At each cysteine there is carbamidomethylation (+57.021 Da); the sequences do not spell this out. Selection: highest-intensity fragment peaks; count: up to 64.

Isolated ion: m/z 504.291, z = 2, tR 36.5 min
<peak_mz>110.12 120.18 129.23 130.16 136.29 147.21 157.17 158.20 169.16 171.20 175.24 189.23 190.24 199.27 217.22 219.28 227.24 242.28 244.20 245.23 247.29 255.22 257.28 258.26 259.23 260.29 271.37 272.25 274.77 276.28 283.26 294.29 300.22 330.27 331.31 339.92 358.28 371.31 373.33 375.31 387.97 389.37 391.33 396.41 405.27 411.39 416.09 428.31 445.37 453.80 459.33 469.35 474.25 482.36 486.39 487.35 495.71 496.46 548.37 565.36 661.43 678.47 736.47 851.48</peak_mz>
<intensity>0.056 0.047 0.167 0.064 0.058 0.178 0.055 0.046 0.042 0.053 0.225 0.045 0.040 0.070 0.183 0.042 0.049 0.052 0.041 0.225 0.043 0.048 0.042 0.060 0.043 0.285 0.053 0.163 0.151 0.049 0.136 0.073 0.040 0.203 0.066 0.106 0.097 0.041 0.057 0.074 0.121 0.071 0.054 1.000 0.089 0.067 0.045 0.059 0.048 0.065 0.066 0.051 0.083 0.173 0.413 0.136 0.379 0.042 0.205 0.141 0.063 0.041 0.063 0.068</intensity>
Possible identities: {"TDLIHRPR": 0.99}
Mods: none
Elemental formula: C43H74N16O12
Calculated monoisotopic mass: 1006.5672 Da
Bond coverage: 6 of 7
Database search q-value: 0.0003
Annotated peaks:
  175.24 y1
  272.25 y2
  428.31 y3
  565.36 y4
  283.26 y4++
  678.47 y5
  339.92 y5++
  396.41 y6++
  217.22 b2
  330.27 b3
  736.47 b6
  157.17 y1-H2O
  255.22 y2-NH3
  411.39 y3-NH3
  548.37 y4-NH3
  189.23 a2
  495.71 precursor-H2O++
  110.12 H immonium

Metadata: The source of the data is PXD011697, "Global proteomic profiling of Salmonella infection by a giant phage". The sample analysed here came from Salmonella phage SPN3US. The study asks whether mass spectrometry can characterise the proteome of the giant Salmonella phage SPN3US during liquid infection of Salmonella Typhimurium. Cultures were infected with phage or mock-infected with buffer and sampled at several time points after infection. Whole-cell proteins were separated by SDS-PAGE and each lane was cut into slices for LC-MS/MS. Recorded for this sample: material: cells; medium: M9CA medium with glucose. enzyme=trypsin. The mass spectrometer used for acquisition was Orbitrap Fusion Lumos. Fragment m/z values are accurate only to about 0.5.